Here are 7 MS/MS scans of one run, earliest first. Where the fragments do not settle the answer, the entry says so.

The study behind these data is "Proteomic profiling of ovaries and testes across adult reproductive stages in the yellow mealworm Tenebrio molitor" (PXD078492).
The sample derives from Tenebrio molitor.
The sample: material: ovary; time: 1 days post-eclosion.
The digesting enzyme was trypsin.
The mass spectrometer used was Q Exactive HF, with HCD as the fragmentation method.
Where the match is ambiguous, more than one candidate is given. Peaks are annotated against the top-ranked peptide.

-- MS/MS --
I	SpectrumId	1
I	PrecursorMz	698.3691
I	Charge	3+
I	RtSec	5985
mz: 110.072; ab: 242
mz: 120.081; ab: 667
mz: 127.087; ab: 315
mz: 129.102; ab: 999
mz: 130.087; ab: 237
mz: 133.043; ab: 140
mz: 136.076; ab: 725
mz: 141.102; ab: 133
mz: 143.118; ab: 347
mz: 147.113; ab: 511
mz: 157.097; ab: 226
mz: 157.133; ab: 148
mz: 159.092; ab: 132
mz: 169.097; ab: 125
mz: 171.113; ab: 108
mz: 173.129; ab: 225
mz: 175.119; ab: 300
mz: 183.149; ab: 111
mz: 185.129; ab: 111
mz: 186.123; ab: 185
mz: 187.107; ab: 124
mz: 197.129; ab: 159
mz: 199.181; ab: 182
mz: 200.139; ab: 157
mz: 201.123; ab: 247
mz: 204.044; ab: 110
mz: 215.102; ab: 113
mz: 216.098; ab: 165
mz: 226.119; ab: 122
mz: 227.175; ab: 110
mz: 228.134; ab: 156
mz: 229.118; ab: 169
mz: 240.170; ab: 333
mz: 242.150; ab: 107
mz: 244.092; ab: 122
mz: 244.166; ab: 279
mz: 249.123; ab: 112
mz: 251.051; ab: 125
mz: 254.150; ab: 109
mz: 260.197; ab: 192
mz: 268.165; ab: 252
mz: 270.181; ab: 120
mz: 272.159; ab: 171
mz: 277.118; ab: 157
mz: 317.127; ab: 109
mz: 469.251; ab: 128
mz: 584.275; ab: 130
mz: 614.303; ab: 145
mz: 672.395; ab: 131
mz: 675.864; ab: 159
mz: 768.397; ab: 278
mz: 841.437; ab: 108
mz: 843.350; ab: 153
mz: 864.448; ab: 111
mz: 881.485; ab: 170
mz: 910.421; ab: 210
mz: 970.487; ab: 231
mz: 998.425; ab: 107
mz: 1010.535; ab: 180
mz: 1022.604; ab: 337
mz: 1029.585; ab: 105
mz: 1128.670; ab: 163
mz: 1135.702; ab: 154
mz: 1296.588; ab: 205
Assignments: 147.11 [y1 +K], 469.25 [y4 +HAN], 584.28 [y5 +D], 768.40 [y7 +AL], 881.49 [y8 +I], 1010.54 [y9 +E], 186.12 [b1 +[+57.0215]-K], 614.30 [b5], 841.44 [b7 +IN], 970.49 [b8 +E], 129.10 [y1-H2O], 130.09 [y1-NH3], 864.45 [y8-NH3], 141.10 [b2-H2O^2], 110.07 [immonium H]
Possible peptides:
- [+57.0215]-KLEADINELEIALDHANK: weak, 60%
- K[+57.0215]LEADINELEIALDHANK: very weak, 5%
- KLE[+57.0215]ADINELEIALDHANK: very weak, 5%
- other: very weak, 30%
The doubt is over which residue is modified.

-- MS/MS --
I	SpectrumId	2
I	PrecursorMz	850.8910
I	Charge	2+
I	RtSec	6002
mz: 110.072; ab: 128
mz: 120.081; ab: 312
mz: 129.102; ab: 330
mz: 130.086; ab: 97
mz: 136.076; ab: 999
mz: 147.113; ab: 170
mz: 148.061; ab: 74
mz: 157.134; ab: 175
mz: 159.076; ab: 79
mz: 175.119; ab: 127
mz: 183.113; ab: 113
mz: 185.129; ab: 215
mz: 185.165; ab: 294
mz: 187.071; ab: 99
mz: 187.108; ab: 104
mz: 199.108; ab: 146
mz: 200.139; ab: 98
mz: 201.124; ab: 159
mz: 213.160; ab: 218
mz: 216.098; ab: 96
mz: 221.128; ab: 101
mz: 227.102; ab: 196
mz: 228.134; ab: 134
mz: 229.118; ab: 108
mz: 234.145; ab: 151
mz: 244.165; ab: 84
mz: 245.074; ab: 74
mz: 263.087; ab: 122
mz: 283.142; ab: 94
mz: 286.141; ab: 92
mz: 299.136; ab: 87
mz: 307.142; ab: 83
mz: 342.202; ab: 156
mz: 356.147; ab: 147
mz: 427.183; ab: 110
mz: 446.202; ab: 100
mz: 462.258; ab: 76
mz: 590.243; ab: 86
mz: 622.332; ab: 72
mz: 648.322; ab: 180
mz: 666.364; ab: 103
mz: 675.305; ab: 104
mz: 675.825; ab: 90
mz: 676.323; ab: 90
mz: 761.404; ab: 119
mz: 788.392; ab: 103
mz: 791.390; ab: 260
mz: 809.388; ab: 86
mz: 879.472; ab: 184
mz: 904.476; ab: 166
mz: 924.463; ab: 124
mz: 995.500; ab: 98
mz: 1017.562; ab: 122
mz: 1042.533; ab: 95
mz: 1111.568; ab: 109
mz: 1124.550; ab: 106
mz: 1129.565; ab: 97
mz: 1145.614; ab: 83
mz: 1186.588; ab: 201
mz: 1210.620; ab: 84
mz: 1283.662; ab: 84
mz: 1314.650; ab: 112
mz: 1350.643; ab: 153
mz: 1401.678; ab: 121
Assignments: 147.11 [y1 +K], 234.15 [y2 +S], 462.26 [y4 +LD], 648.32 [y6 +AD], 761.40 [y7 +I], 924.46 [y8 +Y], 995.50 [y9 +A], 1124.55 [y10 +E], 1350.64 [y12 +PE], 675.83 [y12^2], 187.07 [b2 +DA], 129.10 [y1-H2O], 130.09 [y1-NH3], 159.08 [a2], 356.15 [internal PEE], 427.18 [internal PEEA], 590.24 [internal PEEAY], 136.08 [immonium Y], 676.32 [y12^2 isotope]
Possible peptides:
- DAYPEEAYIADLDSK isolated at M+1: very strong, 99%
Formula: C75H110N16O29

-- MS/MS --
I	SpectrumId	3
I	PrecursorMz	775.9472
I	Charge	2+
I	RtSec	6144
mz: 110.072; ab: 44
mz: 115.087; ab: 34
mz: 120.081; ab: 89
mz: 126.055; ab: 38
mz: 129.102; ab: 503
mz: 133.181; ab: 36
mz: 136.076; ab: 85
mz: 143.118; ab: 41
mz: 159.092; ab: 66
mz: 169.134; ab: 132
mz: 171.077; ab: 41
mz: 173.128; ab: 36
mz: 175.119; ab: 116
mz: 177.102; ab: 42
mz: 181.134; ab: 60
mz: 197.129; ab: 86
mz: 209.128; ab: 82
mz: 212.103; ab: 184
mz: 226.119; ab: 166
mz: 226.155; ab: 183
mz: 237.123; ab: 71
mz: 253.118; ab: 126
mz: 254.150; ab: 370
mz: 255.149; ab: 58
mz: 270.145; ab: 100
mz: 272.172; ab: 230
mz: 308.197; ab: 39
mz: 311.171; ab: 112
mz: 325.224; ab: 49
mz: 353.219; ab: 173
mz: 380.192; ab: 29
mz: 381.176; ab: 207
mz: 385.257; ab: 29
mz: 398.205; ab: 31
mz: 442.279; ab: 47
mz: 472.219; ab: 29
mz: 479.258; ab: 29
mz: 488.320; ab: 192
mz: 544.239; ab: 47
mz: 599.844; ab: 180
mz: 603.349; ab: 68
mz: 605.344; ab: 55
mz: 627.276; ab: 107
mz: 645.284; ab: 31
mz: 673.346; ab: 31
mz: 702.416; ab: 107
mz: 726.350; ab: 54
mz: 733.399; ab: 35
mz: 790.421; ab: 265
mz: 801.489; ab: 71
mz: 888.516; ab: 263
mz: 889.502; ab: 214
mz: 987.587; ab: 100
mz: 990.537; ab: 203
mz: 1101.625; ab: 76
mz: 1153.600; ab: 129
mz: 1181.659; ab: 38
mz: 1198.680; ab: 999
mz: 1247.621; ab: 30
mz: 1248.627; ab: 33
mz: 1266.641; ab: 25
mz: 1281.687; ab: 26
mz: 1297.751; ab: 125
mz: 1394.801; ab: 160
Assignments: 175.12 [y1 +R], 488.32 [y4 +LTV], 603.35 [y5 +D], 702.42 [y6 +V], 801.49 [y7 +V], 888.52 [y8 +S], 987.59 [y9 +V], 1101.63 [y10 +N], 1198.68 [y11 +P], 599.84 [y11^2], 1297.75 [y12 +V], 1394.80 [y13 +P], 254.15 [b2 +[+57.0215]-VP], 353.22 [b3 +V], 1181.66 [y11-NH3], 129.10 [a1], 226.16 [a2], 325.22 [a3], 169.13 [internal PV-CO], 197.13 [internal PV], 212.10 [internal PN], 311.17 [internal VPN], 398.21 [internal PNVS]
Possible peptides:
- [+57.0215]-VPVPNVSVVDLTVR: strong, 85%
- other: very weak, 15%
Formula: C69H119N19O21

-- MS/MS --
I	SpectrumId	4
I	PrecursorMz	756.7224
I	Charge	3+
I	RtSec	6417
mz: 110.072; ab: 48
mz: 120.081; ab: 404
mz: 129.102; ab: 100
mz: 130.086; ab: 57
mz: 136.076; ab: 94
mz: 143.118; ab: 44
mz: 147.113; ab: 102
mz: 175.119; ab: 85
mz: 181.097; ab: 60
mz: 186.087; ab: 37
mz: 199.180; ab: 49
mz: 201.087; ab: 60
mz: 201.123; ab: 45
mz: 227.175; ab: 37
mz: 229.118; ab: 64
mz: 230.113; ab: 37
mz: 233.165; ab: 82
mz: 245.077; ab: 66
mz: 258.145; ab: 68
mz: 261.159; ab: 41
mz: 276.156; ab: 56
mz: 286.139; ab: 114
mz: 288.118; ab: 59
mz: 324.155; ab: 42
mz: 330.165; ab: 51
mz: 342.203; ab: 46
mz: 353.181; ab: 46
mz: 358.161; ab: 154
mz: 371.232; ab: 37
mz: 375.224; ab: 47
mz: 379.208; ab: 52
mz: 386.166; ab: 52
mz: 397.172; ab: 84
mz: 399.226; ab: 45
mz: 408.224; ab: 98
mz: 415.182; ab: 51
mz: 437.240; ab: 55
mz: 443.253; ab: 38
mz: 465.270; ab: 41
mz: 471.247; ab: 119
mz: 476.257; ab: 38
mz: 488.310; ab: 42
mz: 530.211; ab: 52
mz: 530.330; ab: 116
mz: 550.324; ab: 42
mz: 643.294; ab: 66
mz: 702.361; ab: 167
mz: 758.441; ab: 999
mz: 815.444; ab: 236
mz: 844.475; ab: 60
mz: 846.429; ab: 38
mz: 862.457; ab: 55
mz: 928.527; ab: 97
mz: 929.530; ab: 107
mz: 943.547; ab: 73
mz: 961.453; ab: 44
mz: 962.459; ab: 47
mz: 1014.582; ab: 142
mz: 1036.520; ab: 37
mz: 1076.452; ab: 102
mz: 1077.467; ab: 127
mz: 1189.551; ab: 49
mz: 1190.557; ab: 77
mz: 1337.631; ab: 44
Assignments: 147.11 [y1 +K], 488.31 [y4 +DLL], 258.15 [b2 +EK], 702.36 [b6], 815.44 [b7 +L], 408.22 [b7^2], 928.53 [b8 +L], 129.10 [y1-H2O], 130.09 [y1-NH3], 136.08 [immonium Y], 929.53 [b8 isotope]
Possible peptides:
- EKGKC[+57.0215]VLLDN[+0.9840]C[+57.0215]NYAIDLLK isolated at M+1: very weak, 30%
- EKGKC[+57.0215]VLLDNC[+57.0215]N[+0.9840]YAIDLLK isolated at M+1: very weak, 30%
- EKGKC[+57.0215]VLLDNC[+57.0215]NYAIDLLK isolated at M+2: very weak, 25%
- other: very weak, 15%
Deamidation and a 13C precursor both add about 1 Da.

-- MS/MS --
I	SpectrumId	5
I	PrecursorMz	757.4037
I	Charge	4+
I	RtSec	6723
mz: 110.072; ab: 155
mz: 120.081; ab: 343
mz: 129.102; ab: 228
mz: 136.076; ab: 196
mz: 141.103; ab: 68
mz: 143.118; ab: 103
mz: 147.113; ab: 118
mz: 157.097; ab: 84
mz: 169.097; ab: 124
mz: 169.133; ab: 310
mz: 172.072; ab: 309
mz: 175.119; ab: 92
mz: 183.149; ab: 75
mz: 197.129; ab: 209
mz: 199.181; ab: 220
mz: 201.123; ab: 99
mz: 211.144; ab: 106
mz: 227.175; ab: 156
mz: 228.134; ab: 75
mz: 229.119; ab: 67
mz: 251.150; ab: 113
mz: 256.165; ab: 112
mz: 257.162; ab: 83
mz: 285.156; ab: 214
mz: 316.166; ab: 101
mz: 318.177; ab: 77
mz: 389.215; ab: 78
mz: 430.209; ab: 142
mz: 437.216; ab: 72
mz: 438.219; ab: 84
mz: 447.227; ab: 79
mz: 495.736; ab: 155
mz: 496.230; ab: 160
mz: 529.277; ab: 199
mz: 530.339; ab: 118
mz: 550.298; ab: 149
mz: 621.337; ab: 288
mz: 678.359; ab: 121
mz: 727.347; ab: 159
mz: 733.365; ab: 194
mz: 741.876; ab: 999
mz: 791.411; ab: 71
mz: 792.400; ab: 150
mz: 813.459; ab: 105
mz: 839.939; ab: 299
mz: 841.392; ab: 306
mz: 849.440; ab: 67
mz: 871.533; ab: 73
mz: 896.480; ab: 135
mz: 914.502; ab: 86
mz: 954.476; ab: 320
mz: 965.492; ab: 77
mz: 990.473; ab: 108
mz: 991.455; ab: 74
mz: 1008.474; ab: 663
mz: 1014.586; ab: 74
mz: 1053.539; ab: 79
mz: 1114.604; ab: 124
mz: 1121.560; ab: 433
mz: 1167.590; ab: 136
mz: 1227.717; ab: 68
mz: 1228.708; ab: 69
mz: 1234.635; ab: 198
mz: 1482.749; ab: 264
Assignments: 147.11 [y1 +K], 318.18 [y3 +GN], 389.22 [y4 +A], 727.35 [y8], 841.39 [y9 +N], 954.48 [y10 +I], 1053.54 [y11 +V], 1167.59 [y12 +N], 1482.75 [y15 +PAF], 741.88 [y15^2], 791.41 [y16^2 +V], 839.94 [y17^2 +P], 896.48 [y18^2 +L], 251.15 [b2 +HL], 437.22 [b4 +AD], 550.30 [b5 +L], 621.34 [b6 +A], 678.36 [b7 +G], 792.40 [b8 +N], 447.23 [b9^2 +T], 1008.47 [b10 +D], 1121.56 [b11 +I], 1234.64 [b12 +I], 129.10 [y1-H2O], 733.37 [y15-NH3^2], 438.22 [b9-H2O^2], 990.47 [b10-H2O], 991.46 [b10-NH3], 495.74 [b10-H2O^2], 496.23 [b10-NH3^2], 141.10 [internal PA-CO], 169.10 [internal PA], 169.13 [internal PV-CO], 172.07 [internal GN], 183.15 [internal LP-CO], 197.13 [internal PV], 199.18 [internal II-CO], 201.12 [internal DL-CO], 211.14 [internal LP], 227.18 [internal II], 228.13 [internal IN], 229.12 [internal DL], 285.16 [internal ING], 316.17 [internal PAF], 430.21 [internal PAFN], 529.28 [internal PAFNV], 110.07 [immonium H], 120.08 [immonium F]
Possible peptides:
- HLADLAGNTDIILPVPAFNVINGGSHAGNK isolated at M+1: very strong, 99%
Formula: C134H213N39O41

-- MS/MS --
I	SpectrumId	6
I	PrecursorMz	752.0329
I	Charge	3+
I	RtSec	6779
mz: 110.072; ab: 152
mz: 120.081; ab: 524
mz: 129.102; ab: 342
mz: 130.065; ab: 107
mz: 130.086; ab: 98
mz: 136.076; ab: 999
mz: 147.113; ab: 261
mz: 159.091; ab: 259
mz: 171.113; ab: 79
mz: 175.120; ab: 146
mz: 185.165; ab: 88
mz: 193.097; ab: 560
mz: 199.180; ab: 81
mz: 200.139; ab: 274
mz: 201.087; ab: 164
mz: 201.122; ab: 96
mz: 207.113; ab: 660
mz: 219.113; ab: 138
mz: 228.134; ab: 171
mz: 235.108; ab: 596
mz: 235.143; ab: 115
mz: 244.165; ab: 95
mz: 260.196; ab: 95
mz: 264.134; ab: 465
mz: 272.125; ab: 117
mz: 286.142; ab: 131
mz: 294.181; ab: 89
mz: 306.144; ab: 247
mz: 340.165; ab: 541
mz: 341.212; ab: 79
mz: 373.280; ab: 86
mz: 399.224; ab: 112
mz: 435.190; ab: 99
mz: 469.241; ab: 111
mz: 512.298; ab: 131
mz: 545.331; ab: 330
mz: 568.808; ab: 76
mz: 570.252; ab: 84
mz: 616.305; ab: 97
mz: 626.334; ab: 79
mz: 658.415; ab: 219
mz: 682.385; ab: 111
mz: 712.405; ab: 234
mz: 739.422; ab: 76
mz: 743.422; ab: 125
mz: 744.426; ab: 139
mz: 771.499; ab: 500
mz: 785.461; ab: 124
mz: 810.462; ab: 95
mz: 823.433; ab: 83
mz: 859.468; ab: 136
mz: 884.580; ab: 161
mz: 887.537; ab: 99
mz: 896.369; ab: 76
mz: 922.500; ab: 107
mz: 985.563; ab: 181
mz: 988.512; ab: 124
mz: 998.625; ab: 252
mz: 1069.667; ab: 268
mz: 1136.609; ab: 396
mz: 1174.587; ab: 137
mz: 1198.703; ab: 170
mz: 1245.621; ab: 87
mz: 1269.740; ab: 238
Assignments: 147.11 [y1 +K], 244.17 [y2 +P], 712.41 [y6], 859.47 [y7 +F], 988.51 [y8 +E], 1174.59 [y9 +W], 1245.62 [y10 +A], 235.11 [b2 +AY], 896.37 [b8], 129.10 [y1-H2O], 130.09 [y1-NH3], 235.14 [y4-NH3^2], 207.11 [a2], 264.13 [a3], 286.14 [internal DGL], 399.22 [internal LD[+57.0215]L], 469.24 [internal PENK], 120.08 [immonium F], 136.08 [immonium Y], 159.09 [immonium W]
Possible peptides:
- AYGFDGLD[+57.0215]LAWEFPENKPK: very weak, 15%
- AYGFD[+57.0215]GLDLAWEFPENKPK: very weak, 15%
- other: moderate, 70%
The doubt is over which residue is modified.

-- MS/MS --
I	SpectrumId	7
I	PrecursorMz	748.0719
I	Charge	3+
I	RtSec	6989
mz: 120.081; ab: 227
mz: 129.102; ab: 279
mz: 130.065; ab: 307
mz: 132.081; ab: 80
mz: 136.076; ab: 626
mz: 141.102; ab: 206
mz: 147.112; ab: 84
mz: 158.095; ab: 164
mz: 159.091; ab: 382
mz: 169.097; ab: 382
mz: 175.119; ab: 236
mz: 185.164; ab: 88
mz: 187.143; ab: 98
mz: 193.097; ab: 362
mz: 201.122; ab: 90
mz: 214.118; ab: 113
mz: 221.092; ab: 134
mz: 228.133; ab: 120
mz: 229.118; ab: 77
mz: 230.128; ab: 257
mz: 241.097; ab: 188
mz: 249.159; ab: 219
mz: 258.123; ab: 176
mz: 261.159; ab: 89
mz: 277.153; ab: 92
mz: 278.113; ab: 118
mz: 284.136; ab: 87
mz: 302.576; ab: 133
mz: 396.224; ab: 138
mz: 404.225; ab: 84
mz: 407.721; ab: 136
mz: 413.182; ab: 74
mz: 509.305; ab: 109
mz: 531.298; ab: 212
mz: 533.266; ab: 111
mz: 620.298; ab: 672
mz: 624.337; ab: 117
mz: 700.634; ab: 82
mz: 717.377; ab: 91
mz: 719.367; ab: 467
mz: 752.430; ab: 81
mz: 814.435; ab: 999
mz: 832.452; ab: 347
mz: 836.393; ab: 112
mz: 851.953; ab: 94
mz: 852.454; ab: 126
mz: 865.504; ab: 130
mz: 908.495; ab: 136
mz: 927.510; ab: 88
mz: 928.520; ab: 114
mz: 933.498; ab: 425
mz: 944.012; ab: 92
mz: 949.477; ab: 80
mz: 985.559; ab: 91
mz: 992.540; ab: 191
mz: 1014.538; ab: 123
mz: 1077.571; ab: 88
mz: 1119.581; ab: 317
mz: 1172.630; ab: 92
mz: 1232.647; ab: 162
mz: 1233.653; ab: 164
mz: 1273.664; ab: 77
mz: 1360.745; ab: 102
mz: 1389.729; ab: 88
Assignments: 175.12 [y1 +R], 404.23 [y3 +QT], 533.27 [y4 +E], 620.30 [y5 +S], 719.37 [y6 +V], 832.45 [y7 +L], 933.50 [y8 +T], 1119.58 [y9 +W], 1232.65 [y10 +L], 1360.75 [y11 +K], 851.95 [y14^2 +NLD], 908.50 [y15^2 +I], 944.01 [y16^2 +A], 992.54 [y17^2 +P], 258.12 [b2 +WA], 158.10 [y1-NH3], 814.44 [y7-H2O], 407.72 [y7-H2O^2], 230.13 [a2], 141.10 [internal AP-CO], 169.10 [internal AP], 201.12 [internal LD-CO], 228.13 [internal IN], 229.12 [internal LD], 396.22 [internal PAIN], 509.31 [internal PAINL], 624.34 [internal PAINLD], 159.09 [immonium W], 852.45 [y14^2 isotope], 1233.65 [y10 isotope]
Possible peptides:
- WAPAINLDKLWTLVSEQTR isolated at M+1: very strong, 99%
Formula: C103H161N27O29